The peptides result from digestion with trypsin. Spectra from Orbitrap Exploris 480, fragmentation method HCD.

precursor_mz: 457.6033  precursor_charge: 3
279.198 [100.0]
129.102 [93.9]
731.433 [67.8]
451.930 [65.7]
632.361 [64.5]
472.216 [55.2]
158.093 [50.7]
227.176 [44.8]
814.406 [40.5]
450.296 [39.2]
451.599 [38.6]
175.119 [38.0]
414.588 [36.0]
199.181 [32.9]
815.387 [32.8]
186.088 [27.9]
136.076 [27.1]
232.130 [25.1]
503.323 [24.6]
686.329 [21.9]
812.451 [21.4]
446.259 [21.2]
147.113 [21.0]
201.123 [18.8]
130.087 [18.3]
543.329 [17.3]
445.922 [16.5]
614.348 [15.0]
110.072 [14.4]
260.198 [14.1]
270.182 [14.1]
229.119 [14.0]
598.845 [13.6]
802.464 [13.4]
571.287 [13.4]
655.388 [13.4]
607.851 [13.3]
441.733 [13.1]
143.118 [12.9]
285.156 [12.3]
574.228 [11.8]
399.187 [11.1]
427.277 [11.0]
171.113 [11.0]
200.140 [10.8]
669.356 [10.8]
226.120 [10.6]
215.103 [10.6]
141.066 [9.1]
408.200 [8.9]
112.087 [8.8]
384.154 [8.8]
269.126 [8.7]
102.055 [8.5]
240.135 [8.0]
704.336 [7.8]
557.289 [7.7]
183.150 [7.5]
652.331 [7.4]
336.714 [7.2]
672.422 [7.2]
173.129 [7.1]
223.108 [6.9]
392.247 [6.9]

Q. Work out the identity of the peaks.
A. y1 +R (175.119) | y4++ +ILR (279.198) | y5 +D (672.422) | y5++ (336.714) | y7++ +VK (450.296) | y9++ +AD (543.329) | y10+++ +R (414.588) | b4 (472.216) | b5 +V (571.287) | b7 +KD (814.406) | b10++ +ILR (598.845) | y1-NH3 (158.093) | y3-NH3 (427.277) | y5-NH3 (655.388) | y6-NH3++ (392.247) | b2-NH3 (269.126) | b7-NH3++ (399.187) | a1 (102.055) | prec-H2O+++ (451.599) | prec-NH3+++ (451.930) | immonium R-NH3 (112.087)

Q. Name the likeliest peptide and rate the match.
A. ERADVKDILRR (0.99)